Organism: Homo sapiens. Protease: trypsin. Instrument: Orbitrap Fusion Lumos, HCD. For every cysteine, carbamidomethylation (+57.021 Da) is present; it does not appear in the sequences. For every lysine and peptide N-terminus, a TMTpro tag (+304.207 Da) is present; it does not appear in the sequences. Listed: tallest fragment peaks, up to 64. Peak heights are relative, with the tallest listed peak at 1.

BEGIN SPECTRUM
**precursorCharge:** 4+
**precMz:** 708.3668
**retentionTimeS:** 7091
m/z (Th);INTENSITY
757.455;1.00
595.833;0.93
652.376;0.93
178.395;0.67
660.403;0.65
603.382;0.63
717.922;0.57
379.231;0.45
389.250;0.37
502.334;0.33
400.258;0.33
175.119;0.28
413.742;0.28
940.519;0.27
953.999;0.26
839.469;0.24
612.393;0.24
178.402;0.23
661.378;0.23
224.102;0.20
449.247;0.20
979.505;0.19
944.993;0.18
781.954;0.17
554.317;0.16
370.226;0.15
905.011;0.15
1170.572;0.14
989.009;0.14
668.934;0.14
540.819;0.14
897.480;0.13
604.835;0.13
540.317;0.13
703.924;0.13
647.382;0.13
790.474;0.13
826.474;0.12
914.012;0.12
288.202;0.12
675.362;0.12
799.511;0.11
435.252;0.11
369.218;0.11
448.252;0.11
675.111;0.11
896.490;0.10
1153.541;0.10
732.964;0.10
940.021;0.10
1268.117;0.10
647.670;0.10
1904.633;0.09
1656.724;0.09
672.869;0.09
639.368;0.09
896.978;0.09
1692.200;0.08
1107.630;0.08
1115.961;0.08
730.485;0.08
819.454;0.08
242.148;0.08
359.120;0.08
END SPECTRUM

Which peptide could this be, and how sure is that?
VLGRS[Phospho]PLTILQDDNS[Phospho]PGTLTLR
Estimated probability: 99%

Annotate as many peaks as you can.
- 175.119: y1
- 288.202: y2
- 389.250: y3
- 502.334: y4
- 603.382: y5
- 660.403: y6
- 757.455: y7
- 379.231: y7²⁺
- 730.485: b4
- 897.480: b5
- 449.247: b5²⁺
- 1107.630: b7
- 554.317: b7²⁺
- 604.835: b8²⁺
- 661.378: b9²⁺
- 717.922: b10²⁺
- 781.954: b11²⁺
- 839.469: b12²⁺
- 896.978: b13²⁺
- 953.999: b14²⁺
- 370.226: y7-H2O²⁺
- 826.474: y8-H3PO4
- 413.742: y8-H3PO4²⁺
- 940.519: y9-H3PO4
- 1170.572: y11-H3PO4
- 799.511: b5-H3PO4
- 400.258: b5-H3PO4²⁺
- 595.833: b8-H2O²⁺
- 612.393: b9-H3PO4²⁺
- 652.376: b9-H2O²⁺
- 668.934: b10-H3PO4²⁺
- 732.964: b11-H3PO4²⁺
- 790.474: b12-H3PO4²⁺
- 905.011: b14-H3PO4²⁺
- 944.993: b14-H2O²⁺
- 242.148: internal LQ
- 359.120: internal QDD

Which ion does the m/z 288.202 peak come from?
m/z: 288.202 | Ion: y2 | Description: the last 2 residues (LR), charge 1+

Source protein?
Cell division cycle-associated protein 3 (CDCA3, Q99618), residues 195 to 216.

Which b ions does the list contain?
b4, b5, b7, b8, b9, b10, b11, b12, b13 and b14.

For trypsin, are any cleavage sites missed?
Missed cleavage count: 1; located after R4.